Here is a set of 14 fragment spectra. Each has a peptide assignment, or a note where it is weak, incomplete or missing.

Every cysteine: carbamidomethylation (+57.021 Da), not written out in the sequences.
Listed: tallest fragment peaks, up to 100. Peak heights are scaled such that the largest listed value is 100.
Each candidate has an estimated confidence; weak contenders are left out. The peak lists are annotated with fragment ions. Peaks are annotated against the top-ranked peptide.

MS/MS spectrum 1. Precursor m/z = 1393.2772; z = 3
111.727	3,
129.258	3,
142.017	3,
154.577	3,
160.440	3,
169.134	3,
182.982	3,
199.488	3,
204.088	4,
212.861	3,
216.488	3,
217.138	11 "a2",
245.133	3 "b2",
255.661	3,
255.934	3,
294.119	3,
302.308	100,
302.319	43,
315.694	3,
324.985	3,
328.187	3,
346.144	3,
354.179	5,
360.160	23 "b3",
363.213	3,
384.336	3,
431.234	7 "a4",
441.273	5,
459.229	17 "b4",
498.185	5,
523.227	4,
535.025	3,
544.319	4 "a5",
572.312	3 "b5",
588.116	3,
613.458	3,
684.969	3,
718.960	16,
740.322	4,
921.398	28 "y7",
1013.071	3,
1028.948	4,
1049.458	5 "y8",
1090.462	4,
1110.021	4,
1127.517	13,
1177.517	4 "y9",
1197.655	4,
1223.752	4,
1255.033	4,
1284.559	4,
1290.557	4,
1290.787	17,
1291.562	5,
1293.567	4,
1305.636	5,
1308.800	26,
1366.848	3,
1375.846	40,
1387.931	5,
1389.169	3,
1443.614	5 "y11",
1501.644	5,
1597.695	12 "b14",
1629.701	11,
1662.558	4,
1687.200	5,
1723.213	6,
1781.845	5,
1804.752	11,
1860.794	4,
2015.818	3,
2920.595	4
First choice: LMDVLYASDEHEGHPEEPEAEEQVHEQQPQQQEEY
Reliability: 0.90
Other contenders: -

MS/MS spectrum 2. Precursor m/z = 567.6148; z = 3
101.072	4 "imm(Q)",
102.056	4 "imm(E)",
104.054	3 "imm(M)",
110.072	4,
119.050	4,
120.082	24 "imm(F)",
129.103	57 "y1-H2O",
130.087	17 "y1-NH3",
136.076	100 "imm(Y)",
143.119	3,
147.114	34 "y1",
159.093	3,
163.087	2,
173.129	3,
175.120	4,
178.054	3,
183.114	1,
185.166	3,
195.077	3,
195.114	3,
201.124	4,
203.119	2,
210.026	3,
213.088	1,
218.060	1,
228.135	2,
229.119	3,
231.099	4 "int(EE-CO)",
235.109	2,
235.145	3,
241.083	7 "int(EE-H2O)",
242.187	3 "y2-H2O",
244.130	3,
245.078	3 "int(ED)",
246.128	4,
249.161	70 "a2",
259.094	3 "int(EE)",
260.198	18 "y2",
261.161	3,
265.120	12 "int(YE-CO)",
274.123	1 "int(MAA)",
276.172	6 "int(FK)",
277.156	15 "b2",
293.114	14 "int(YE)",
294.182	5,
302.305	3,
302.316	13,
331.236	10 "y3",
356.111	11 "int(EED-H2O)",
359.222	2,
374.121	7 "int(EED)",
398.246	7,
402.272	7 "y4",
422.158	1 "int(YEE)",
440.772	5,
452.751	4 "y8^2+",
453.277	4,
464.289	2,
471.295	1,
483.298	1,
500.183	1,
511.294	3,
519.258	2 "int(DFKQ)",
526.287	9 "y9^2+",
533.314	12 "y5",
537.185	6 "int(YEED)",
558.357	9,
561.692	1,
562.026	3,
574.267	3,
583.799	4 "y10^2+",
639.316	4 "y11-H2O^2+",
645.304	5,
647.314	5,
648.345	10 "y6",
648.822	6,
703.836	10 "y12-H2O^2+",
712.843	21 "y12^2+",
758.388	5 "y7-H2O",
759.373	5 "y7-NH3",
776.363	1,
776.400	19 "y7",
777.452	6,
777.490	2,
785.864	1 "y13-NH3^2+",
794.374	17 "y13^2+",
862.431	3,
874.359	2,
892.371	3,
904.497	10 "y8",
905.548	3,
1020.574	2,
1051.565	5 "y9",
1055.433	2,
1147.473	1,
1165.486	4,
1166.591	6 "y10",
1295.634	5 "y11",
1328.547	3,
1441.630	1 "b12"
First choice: LYEEDFKQDMAALK
Reliability: 0.99
Other contenders: -

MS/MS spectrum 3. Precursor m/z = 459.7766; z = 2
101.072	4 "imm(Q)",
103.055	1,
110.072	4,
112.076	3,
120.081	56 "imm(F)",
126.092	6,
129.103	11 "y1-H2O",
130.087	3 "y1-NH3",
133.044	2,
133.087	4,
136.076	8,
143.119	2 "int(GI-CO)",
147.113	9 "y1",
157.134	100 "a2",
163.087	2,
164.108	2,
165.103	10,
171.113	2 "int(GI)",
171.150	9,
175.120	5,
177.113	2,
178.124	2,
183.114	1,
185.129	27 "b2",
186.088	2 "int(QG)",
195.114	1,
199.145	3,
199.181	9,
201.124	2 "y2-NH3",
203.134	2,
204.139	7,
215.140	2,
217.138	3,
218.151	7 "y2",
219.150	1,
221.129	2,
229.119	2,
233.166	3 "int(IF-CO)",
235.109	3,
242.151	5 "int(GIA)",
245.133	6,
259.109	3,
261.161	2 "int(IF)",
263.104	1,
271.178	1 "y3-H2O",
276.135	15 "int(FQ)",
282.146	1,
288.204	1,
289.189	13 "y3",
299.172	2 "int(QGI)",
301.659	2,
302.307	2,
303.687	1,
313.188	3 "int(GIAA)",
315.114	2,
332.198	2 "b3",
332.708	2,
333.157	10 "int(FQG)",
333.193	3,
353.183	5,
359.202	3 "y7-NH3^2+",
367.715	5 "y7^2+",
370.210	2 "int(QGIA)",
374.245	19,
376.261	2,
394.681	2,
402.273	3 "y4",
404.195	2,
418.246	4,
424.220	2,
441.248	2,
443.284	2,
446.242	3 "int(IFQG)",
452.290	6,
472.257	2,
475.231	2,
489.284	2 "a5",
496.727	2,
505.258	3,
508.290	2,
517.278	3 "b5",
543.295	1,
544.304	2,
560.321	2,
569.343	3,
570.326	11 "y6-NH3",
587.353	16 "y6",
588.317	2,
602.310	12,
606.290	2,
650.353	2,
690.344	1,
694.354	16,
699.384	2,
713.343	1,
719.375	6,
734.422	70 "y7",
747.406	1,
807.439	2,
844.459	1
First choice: AIFQGIAAK
Reliability: 0.99
Other contenders: -

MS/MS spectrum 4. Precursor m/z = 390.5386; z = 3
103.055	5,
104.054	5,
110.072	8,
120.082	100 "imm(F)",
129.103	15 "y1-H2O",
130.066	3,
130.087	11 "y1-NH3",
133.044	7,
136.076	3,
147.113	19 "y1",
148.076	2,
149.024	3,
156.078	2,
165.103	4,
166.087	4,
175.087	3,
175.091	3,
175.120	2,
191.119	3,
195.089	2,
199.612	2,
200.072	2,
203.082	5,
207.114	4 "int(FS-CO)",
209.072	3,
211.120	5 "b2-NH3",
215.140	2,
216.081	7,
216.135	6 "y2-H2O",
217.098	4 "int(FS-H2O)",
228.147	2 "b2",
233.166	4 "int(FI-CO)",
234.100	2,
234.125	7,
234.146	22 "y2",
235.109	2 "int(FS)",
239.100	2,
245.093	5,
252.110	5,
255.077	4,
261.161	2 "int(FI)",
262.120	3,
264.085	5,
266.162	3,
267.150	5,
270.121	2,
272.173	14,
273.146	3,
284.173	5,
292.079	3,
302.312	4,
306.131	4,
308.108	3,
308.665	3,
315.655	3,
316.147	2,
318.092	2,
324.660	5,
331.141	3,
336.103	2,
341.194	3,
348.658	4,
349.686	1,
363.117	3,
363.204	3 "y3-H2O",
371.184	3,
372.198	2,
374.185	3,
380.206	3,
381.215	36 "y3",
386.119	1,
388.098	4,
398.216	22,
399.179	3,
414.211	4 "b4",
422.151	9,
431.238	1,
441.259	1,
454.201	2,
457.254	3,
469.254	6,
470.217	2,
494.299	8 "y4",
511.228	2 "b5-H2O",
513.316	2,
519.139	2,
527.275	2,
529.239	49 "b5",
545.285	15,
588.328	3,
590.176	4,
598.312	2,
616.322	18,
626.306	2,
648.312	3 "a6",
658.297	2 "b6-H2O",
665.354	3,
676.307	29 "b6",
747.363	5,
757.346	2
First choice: AREGDFIFSK
Reliability: 0.99
Other contenders: -

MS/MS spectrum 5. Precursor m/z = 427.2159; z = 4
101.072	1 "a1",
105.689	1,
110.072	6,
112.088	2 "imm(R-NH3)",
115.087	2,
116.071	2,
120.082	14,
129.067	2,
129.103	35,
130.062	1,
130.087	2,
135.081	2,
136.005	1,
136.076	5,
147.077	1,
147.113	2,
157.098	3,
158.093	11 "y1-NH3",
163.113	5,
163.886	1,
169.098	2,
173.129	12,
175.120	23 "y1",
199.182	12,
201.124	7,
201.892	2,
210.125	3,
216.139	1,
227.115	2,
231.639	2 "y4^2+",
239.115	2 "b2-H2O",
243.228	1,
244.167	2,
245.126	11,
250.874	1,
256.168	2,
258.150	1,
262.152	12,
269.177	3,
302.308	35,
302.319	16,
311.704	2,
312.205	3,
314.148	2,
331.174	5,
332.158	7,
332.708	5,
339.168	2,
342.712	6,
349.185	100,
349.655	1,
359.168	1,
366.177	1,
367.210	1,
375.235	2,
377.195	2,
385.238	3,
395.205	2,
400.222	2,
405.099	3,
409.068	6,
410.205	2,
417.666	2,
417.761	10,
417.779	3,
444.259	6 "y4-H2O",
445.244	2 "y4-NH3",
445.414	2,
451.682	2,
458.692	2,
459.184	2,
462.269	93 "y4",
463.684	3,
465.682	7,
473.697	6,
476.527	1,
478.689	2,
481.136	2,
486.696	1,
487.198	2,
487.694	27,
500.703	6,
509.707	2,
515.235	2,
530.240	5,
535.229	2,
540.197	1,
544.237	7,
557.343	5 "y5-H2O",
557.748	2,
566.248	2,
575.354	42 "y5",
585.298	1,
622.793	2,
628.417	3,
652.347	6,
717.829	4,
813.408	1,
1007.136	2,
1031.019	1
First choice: QQM[Oxidation]LDQEELLVSTR
Reliability: 0.55
Other contenders: another sequence or form (confidence 0.45)

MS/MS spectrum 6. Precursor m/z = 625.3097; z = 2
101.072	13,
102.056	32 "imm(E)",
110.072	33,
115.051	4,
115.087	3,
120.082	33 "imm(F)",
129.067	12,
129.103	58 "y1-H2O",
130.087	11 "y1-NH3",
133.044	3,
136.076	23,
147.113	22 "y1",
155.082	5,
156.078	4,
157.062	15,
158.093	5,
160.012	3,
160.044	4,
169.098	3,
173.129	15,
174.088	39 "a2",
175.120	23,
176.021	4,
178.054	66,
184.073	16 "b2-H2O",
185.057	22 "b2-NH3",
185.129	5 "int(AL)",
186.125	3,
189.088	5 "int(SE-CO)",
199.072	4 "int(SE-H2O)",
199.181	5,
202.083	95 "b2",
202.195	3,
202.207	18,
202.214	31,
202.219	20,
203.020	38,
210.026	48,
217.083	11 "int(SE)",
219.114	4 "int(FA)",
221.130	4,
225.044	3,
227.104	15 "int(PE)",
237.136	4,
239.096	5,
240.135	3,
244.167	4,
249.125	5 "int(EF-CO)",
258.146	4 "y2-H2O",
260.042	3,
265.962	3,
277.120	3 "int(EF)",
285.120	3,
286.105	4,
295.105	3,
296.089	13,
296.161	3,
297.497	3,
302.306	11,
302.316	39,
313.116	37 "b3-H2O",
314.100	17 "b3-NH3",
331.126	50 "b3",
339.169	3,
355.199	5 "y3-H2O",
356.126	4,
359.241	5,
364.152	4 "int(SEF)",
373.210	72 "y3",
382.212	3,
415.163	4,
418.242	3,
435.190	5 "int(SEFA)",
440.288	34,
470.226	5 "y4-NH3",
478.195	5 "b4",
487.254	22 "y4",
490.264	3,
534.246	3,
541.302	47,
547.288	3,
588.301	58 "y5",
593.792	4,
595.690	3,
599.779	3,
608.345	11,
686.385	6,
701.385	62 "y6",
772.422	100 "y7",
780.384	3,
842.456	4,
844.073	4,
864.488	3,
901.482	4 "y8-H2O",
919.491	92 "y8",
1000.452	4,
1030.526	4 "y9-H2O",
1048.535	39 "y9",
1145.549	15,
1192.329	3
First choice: NSEFALTNPEK
Reliability: 0.99
Other contenders: -

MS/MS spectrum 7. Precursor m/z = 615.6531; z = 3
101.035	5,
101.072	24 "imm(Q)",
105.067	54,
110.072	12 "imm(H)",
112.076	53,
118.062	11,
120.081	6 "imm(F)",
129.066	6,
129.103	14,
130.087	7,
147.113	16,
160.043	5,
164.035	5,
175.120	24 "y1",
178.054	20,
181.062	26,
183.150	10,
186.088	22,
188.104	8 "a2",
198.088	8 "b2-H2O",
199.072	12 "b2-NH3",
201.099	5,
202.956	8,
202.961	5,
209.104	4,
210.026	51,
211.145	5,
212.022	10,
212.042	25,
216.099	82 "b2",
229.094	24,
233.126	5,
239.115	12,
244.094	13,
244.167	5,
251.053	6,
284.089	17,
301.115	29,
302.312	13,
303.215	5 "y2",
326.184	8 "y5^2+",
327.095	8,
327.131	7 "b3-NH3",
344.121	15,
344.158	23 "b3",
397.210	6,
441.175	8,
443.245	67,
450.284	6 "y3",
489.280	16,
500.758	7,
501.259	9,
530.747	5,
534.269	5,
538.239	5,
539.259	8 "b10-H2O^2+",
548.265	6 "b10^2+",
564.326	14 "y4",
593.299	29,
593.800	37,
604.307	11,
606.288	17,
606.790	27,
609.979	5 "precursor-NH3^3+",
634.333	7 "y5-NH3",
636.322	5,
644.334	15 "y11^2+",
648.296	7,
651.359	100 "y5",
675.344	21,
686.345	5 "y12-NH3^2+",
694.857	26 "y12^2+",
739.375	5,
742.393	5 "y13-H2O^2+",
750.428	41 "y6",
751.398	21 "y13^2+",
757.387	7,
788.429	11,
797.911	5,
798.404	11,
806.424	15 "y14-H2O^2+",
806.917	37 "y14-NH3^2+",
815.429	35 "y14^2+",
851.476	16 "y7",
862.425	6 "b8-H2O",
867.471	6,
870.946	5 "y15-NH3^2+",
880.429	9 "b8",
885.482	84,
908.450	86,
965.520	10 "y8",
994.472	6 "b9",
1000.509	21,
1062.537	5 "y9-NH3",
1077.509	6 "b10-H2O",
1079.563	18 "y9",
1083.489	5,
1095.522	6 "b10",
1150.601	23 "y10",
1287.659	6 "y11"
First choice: SQQITHANNTVSNFKR
Reliability: 0.99
Other contenders: -

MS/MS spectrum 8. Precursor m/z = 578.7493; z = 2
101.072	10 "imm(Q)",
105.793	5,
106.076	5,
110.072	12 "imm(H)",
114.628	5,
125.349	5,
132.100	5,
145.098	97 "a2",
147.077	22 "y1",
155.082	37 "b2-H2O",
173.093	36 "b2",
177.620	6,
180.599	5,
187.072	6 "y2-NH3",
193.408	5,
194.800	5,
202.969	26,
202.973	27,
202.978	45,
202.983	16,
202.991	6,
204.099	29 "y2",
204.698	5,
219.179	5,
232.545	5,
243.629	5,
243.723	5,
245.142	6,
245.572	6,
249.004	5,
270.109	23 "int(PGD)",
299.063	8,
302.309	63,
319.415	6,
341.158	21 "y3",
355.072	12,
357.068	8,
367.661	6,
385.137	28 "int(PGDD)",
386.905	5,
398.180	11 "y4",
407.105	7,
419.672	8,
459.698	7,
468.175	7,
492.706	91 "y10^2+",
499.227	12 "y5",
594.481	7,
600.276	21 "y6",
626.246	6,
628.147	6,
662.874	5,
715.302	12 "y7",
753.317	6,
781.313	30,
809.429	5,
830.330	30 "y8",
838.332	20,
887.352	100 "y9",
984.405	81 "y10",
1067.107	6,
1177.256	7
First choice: TAPGDDTTGHGQ
Reliability: 0.99
Other contenders: -

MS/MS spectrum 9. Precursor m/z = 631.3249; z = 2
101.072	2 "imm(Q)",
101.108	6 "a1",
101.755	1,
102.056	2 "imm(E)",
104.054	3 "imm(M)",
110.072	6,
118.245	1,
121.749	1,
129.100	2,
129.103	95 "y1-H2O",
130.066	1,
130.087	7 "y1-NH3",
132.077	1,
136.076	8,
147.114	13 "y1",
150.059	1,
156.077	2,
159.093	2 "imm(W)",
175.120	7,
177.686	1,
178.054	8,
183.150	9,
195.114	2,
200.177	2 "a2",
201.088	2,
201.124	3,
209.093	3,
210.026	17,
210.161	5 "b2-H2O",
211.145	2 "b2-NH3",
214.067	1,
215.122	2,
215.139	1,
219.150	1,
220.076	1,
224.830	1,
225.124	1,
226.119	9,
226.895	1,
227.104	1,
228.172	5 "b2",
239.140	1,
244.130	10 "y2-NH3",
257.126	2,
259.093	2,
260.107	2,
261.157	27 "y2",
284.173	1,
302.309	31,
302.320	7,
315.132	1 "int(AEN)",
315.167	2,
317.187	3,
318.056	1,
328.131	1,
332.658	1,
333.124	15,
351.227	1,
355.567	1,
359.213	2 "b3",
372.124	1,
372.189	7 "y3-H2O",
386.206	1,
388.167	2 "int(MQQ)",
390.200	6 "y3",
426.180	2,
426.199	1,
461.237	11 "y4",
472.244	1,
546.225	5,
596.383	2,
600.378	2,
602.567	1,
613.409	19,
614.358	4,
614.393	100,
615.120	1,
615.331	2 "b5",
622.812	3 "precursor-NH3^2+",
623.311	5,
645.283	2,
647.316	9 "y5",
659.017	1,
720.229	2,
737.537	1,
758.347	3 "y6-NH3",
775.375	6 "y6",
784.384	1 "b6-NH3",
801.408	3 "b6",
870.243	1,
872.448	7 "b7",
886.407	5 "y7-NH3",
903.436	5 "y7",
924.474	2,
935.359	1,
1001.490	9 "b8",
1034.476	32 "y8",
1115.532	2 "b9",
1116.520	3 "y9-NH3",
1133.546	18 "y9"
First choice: KVMQQWAENK
Reliability: 0.99
Other contenders: -

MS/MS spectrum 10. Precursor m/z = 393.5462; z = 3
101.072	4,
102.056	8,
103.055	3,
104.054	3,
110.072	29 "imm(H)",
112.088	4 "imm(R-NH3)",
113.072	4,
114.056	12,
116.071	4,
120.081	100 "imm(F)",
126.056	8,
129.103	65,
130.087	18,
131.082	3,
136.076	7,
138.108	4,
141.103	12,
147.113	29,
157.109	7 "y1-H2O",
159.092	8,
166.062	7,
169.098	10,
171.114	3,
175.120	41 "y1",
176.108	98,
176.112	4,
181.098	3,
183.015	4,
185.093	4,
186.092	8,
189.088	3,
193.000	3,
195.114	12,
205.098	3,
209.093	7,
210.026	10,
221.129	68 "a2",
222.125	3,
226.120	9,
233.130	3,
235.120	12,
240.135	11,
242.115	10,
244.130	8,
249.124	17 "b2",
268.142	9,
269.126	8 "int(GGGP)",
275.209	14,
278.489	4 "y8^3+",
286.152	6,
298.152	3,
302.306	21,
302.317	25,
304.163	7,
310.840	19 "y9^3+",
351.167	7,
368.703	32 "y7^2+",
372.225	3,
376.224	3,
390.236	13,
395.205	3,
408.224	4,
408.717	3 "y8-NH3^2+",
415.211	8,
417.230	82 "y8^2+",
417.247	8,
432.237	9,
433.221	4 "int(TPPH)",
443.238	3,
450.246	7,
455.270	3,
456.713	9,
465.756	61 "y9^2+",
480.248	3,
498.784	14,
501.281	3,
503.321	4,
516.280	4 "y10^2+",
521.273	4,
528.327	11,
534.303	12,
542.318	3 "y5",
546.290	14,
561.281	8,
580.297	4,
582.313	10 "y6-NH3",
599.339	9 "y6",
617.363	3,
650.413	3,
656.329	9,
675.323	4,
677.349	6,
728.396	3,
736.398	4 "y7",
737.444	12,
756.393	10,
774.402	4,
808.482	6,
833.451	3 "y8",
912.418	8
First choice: FTPPHGGGPRR
Reliability: 0.99
Other contenders: -

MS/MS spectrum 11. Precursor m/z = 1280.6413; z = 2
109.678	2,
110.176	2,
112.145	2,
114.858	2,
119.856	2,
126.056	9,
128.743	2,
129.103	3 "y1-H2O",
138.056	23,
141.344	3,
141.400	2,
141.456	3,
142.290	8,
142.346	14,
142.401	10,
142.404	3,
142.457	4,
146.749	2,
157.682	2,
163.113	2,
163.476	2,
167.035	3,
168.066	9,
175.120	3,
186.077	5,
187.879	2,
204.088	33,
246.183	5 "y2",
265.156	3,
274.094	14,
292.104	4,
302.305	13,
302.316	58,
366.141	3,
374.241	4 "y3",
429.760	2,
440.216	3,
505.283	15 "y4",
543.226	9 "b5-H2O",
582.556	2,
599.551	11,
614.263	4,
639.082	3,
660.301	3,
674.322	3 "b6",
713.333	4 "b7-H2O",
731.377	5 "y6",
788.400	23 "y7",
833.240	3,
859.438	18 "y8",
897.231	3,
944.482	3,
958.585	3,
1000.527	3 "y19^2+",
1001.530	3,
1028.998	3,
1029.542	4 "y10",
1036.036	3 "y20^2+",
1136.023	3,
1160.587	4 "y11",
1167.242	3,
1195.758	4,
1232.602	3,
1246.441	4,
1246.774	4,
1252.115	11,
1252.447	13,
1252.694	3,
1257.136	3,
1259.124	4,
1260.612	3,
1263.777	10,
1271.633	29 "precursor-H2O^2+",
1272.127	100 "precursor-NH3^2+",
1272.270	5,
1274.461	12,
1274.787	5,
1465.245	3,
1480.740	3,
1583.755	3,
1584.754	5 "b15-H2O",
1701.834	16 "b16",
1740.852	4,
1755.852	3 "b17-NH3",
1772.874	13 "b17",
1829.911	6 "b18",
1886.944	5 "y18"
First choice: QMTEALGPSTIRDMAVAGPEMQVK
Reliability: 0.90
Other contenders: -

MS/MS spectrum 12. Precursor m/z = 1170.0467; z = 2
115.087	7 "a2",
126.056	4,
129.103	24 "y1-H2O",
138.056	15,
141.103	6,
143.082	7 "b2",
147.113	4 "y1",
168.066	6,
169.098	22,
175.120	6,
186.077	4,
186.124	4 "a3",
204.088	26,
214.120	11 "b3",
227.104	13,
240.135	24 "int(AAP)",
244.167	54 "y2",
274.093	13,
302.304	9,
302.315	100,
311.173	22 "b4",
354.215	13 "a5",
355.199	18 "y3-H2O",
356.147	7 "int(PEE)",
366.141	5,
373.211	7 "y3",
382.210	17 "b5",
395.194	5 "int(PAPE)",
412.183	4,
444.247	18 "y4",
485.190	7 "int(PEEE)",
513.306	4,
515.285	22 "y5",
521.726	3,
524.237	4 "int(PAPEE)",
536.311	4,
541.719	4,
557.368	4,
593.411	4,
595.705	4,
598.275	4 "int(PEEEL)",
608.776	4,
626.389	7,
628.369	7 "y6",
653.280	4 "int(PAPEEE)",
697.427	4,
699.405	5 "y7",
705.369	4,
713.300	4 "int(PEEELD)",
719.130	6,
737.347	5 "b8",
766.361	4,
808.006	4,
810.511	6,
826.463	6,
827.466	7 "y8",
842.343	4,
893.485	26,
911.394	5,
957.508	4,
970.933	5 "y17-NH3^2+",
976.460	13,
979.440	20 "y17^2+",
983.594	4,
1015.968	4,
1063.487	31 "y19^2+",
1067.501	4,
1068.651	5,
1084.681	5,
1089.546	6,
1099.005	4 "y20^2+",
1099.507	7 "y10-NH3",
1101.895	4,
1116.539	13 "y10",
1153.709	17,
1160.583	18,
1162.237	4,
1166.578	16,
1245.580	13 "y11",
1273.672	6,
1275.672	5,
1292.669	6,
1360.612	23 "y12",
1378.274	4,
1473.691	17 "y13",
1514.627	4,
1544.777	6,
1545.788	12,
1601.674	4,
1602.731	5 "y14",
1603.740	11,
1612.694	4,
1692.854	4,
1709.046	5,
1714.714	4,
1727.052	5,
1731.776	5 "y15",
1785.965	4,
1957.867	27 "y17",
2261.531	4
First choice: AAAPAPEEELDECEQALAAEPK
Reliability: 0.99
Other contenders: -

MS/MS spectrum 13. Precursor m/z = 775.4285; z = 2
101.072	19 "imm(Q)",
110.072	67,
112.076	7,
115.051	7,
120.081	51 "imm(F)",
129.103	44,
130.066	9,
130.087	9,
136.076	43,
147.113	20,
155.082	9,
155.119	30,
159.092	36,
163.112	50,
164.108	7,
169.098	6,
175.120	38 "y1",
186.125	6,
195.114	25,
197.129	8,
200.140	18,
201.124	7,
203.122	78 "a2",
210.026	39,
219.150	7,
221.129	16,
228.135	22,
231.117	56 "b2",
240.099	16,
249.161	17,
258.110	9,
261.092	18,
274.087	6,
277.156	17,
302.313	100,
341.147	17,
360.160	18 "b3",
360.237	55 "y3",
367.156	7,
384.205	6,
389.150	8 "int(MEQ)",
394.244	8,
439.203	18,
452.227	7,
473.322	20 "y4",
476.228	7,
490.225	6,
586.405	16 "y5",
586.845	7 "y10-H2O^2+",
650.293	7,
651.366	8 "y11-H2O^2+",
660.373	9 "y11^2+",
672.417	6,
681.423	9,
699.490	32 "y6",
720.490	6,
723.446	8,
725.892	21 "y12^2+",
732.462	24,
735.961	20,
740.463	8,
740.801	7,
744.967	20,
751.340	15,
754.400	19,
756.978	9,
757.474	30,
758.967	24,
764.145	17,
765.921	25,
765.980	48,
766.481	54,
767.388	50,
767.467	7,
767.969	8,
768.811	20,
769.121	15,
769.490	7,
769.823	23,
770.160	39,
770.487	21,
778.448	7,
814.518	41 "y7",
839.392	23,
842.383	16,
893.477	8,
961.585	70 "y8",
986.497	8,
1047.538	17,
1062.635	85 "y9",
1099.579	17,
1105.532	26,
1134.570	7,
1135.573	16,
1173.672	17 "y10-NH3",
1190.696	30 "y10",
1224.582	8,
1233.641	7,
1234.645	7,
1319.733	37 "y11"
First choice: VMEQTFDLLIGKR
Reliability: 0.99
Other contenders: -

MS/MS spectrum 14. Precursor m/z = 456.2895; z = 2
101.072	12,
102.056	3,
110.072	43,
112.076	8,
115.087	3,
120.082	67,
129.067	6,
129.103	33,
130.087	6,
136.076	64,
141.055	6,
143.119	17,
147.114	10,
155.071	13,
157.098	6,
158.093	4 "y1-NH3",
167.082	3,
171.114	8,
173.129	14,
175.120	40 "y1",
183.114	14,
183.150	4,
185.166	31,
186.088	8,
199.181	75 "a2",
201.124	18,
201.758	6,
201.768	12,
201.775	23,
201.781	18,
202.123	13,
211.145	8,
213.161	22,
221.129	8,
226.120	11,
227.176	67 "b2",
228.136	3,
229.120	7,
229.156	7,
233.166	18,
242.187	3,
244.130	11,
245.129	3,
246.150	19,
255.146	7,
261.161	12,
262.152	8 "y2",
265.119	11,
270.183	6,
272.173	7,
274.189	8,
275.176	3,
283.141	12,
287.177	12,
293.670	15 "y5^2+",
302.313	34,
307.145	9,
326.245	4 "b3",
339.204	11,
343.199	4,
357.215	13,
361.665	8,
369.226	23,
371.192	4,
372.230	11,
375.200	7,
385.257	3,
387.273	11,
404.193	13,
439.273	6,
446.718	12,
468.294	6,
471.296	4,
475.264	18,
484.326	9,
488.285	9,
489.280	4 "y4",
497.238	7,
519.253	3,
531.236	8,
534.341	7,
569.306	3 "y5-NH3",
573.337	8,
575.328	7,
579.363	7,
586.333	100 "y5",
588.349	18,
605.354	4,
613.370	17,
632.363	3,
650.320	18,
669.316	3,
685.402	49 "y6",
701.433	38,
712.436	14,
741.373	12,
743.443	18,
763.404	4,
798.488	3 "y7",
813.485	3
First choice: IIVPLNSR
Reliability: 0.99
Other contenders: -

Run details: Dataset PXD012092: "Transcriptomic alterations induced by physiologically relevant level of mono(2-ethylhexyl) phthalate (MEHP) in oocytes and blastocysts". Biological source: Bos taurus. Pooled oocytes lysed in 8 M urea, reduced, alkylated, trypsin digested, desalted on Oasis HLB; nanoAcquity UPLC with a T3 HSS C18 column and a 155 min gradient; Q Exactive HF, DDA Top20. Recorded for this sample: material: in vitro matured oocytes (pool of 200). Enzymatic digestion was performed using trypsin.